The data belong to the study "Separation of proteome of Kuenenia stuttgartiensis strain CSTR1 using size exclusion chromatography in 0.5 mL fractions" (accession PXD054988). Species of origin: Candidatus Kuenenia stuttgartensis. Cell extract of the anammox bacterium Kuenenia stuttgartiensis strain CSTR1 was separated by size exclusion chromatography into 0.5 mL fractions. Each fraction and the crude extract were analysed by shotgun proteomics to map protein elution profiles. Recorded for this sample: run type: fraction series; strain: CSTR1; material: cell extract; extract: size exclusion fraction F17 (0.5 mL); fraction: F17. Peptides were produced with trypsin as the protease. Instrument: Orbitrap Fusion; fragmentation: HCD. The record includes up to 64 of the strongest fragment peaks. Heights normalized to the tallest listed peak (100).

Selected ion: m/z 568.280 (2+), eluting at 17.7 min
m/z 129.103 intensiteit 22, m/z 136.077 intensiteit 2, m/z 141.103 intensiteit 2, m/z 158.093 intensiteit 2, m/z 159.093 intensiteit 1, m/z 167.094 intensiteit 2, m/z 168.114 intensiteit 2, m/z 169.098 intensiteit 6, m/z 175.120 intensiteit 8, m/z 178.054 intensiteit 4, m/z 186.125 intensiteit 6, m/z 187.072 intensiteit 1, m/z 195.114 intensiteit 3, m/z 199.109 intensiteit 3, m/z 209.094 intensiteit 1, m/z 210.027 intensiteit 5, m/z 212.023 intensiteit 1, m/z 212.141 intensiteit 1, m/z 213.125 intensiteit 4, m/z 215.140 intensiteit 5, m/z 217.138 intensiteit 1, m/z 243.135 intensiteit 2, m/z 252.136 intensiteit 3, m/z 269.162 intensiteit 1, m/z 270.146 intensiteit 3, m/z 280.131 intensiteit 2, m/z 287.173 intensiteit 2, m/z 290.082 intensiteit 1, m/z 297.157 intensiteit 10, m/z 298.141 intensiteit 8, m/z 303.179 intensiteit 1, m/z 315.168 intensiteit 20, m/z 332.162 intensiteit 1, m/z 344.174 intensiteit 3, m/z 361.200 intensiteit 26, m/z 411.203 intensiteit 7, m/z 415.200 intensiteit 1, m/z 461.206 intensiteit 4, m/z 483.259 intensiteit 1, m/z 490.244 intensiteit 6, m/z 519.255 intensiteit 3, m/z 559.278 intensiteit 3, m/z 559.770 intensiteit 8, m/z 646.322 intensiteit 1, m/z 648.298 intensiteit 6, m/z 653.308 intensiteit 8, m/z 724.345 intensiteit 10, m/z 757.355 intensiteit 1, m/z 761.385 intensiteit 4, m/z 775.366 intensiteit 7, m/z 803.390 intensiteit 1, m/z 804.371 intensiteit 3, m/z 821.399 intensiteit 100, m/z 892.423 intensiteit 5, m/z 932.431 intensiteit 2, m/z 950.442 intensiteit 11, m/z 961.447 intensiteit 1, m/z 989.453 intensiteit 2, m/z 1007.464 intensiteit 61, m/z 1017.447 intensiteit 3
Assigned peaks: y1 = 175.12, y2 = 361.20, y3 = 490.24, y4 = 653.31, y5 = 724.35, y6 = 821.40, y6²⁺ = 411.20, y7 = 950.44, y8 = 1007.46, b2 = 186.13, b3 = 315.17, b5 = 483.26, b6 = 646.32, b7 = 775.37, b8 = 961.45, y1-NH3 = 158.09, y2-NH3 = 344.17, y6-H2O = 803.39, y6-NH3 = 804.37, y7-H2O = 932.43, y8-H2O = 989.45, b2-H2O = 168.11, b2-NH3 = 169.10, b3-H2O = 297.16, b3-NH3 = 298.14, b7-H2O = 757.36, a3 = 287.17, prec-H2O²⁺ = 559.28, prec-NH3²⁺ = 559.77, int(GE) = 187.07, int(PAY) = 332.16, int(EPAY) = 461.21, immonium Y = 136.08, immonium W = 159.09
Sequence: KGEPAYEWR
Confidence: 99%
Mods: none
Bonds covered: 8 of 8
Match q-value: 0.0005
Neutral mass: 1134.545 Da